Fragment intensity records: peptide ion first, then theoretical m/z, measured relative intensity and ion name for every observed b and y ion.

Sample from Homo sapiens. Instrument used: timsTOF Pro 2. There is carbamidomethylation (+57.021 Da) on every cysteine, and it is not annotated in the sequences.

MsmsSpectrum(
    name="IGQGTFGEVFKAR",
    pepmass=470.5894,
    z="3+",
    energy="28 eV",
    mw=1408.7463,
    mz_array=np.array([246.156, 299.171, 310.698, 356.193, 374.251, 375.219, 403.730, 477.264, 521.319, 527.788, 556.298, 620.388, 648.838, 749.430, 806.452, 953.520, 1054.568, 1111.589]),
    intensity_array=np.array([1000, 434, 684, 132, 290, 790, 526, 290, 316, 329, 776, 579, 474, 579, 290, 697, 145, 631]),
    label=["y2", "b3", "y5^2+", "b4", "y3", "y6^2+", "y7^2+", "y8^2+", "y4", "y9^2+", "y10^2+", "y5", "y12^2+", "y6", "y7", "y8", "y9", "y10"]
)

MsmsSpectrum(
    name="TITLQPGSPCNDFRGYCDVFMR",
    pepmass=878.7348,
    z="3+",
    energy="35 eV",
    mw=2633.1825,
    mz_array=np.array([215.139, 316.187, 429.271, 552.296, 557.329, 711.404, 794.383, 798.436, 918.884, 962.400, 990.911, 1039.438, 1041.954, 1047.439, 1103.467, 1160.009, 1203.540, 1210.533]),
    intensity_array=np.array([134, 243, 225, 188, 243, 36, 232, 40, 384, 167, 210, 1000, 235, 177, 196, 94, 101, 109]),
    label=["b2", "b3", "b4", "y4", "b5", "b7", "b14^2+", "b8", "y14^2+", "y15^2+", "y16^2+", "y17^2+", "b18^2+", "y8", "y18^2+", "y19^2+", "y9", "y20^2+"]
)

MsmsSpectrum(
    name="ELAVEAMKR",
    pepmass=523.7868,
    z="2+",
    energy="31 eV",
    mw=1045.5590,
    mz_array=np.array([314.171, 434.254, 505.292, 634.334, 733.403, 804.440]),
    intensity_array=np.array([565, 774, 400, 1000, 96, 931]),
    label=["b3", "y3", "y4", "y5", "y6", "y7"]
)

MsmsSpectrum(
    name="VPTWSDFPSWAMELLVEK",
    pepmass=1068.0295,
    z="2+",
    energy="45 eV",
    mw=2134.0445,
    mz_array=np.array([484.255, 686.314, 730.435, 833.383, 1302.676]),
    intensity_array=np.array([156, 844, 1000, 578, 156]),
    label=["b4", "b6", "y6", "b7", "y11"]
)

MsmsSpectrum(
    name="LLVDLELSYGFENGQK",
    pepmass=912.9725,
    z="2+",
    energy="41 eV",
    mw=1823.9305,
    mz_array=np.array([575.278, 683.397, 722.347, 779.368, 883.513, 942.432, 1029.464, 1271.590, 1499.701, 1598.770]),
    intensity_array=np.array([370, 370, 907, 370, 204, 185, 611, 1000, 426, 685]),
    label=["y5", "b6", "y6", "y7", "b8", "y8", "y9", "y11", "y13", "y14"]
)

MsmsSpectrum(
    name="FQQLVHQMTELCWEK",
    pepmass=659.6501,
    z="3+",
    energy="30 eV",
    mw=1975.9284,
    mz_array=np.array([276.134, 462.235, 557.279, 681.302, 730.837, 735.349, 851.397, 851.408, 915.437, 965.440, 1224.539, 1242.594, 1355.678]),
    intensity_array=np.array([763, 186, 424, 186, 678, 169, 949, 525, 763, 237, 373, 407, 1000]),
    label=["b2", "y3", "b9^2+", "y10^2+", "y11^2+", "y5", "b13^2+", "y13^2+", "y14^2+", "y7", "y9", "b10", "b11"]
)